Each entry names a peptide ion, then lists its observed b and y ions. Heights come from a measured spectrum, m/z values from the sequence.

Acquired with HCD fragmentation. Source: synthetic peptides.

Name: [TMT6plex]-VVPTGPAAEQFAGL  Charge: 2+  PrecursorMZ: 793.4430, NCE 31
132.1019 5 y1
189.1234 13 y2
260.1605 6 y3
329.2386 23 b1
407.2289 10 y4
428.3070 100 b2
525.3598 2 b3
535.2875 5 y5
626.4075 26 b4
683.4290 54 b5
851.5188 55 b7
922.5559 49 b8
1051.5985 44 b9
1158.5790 6 y12
1179.6571 28 b10
1326.7255 3 b11

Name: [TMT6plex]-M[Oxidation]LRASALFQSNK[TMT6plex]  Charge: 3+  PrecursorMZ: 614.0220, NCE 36
245.6630 1 y2++
323.6990 3 b3++
353.2083 6 y4++
376.2757 33 y1
377.2056 2 b1
402.7336 2 b5++
426.7425 2 y5++
438.2522 5 b6++
490.3187 34 y2
494.7942 10 b7++
568.3284 5 b8++
577.3507 100 y3
632.3577 6 b9++
675.8882 11 y10++
705.4092 51 y4
732.4302 15 y11++
804.4599 18 b5
852.4777 27 y5
875.4970 3 b6
965.5618 6 y6
988.5811 6 b7
1036.5989 5 y7
1123.6309 4 y8
1135.6495 3 b8
1194.6680 4 y9

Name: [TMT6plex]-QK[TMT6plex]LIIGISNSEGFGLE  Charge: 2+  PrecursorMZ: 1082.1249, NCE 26
261.1445 4 y2
358.2288 6 b1
465.2344 8 y4
522.2559 9 y5
651.2985 6 y6
656.4418 9 b8++
738.3304 5 y7
756.9793 8 b10++
821.5006 55 b11++
828.5707 7 b3
850.0114 53 b12++
852.3734 4 y8
923.5456 100 b13++
941.6548 28 b4
952.0563 87 b14++
1008.5983 91 b15++
1054.7389 33 b5
1109.5110 11 y11
1111.7604 5 b6
1224.8444 21 b7
1311.8765 8 b8
1425.9193 5 b9
1641.9940 5 b11